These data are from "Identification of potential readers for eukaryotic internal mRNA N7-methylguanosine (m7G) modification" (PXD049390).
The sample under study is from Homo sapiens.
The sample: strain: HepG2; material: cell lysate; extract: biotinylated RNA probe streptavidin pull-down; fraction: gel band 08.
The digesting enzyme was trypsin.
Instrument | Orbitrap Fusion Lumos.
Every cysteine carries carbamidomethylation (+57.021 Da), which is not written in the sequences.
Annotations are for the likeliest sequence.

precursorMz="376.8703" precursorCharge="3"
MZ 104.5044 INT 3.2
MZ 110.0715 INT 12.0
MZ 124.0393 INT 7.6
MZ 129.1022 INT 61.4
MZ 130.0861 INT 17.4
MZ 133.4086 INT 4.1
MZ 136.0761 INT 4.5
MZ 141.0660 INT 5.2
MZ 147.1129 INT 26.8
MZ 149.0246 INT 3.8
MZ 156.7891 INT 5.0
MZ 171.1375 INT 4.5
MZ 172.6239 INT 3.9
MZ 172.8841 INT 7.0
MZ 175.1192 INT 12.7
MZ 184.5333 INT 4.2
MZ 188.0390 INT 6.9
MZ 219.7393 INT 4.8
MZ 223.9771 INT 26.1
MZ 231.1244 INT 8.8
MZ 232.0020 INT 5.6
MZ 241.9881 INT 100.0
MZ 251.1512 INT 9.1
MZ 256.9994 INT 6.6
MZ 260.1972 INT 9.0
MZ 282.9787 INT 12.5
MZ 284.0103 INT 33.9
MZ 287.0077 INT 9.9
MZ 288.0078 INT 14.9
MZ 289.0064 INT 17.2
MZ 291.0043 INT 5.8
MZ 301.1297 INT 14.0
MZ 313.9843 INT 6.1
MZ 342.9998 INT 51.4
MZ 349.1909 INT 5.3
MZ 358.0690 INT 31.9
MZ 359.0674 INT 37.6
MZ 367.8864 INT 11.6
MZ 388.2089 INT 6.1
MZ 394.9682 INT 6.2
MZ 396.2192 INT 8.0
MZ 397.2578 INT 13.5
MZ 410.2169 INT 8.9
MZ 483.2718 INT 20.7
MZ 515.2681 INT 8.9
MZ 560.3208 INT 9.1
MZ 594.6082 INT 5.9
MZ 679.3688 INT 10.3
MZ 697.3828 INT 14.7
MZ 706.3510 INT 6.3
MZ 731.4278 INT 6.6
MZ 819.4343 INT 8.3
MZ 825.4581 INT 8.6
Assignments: imm H = 110.0715 | a2 = 129.1022 | y1-NH3 = 130.0861 | imm Y = 136.0761 | y1 = 147.1129 | y2 = 260.1972 | y5(2+) = 349.1909 | y3 = 397.2578 | y8-CH4SO(2+) = 483.2718 | y8(2+) = 515.2681 | y4 = 560.3208 | y5 = 697.3828 | y6 = 825.4581
Rank 1: VGM(ox)KHYHLK (confidence 99%)
Monoisotopic mass: 1127.5910 Da
Source protein: Large ribosomal subunit protein uL15 (RPL27A, P46776)
Residues: 56-64
Organism: Homo sapiens